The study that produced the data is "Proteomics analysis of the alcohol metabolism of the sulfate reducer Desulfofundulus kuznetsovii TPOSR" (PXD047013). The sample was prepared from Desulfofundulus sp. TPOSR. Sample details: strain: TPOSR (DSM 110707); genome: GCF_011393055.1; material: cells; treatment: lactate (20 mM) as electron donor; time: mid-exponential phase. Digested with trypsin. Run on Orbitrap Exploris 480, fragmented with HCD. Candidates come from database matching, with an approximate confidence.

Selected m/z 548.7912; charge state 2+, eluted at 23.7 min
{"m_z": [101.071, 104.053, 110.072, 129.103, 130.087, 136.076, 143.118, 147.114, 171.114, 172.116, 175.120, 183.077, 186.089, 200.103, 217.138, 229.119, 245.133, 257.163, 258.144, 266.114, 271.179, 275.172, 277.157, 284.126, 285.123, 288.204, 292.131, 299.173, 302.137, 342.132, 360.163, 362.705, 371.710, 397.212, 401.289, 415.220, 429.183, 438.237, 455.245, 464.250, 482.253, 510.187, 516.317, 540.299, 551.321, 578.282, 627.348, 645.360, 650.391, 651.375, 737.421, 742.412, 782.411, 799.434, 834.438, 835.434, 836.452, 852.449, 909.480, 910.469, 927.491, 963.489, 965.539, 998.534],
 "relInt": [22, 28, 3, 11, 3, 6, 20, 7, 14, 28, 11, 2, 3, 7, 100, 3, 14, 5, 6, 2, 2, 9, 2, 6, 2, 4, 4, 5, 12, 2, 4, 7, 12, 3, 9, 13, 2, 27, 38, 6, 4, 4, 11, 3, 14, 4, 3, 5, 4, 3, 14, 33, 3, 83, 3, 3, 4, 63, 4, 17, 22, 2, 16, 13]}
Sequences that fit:
* MIDSVIYQK [very strong]
Modifications: none
Elemental formula: C49H81N11O15S
Calculated monoisotopic mass: 1095.5634 Da
Precursor mass error: +4.0 ppm
Share of listed intensity explained: 50%
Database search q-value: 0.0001
Order taken from the database: none
Peaks accounted for:
y1: 147.114
y2: 275.172
y3: 438.237
y4: 551.321
y5: 650.391
y6: 737.421
y7: 852.449
y8: 965.539
b2: 245.133
b3: 360.163
y1-H2O: 129.103
y1-NH3: 130.087
y2-H2O: 257.163
y2-NH3: 258.144
y7-H2O: 834.438
b4-H2O: 429.183
a2: 217.138
ID internal: 229.119
IY internal: 277.157
DSV-H2O internal: 284.126
YQ internal: 292.131
DSV internal: 302.137
IDSV internal: 415.220
imm(Q): 101.071
imm(M): 104.053
imm(Y): 136.076
y7-H2O 13C: 835.434
Likely co-fragmented peptide: VAQGPEDLIR [z=2] - b2 171.114, y1 175.120, y2 288.204, b3 299.173, y3 401.289, y4 516.317, y5 645.360, y6 742.412, y7 799.434, y8 927.491, y9 998.534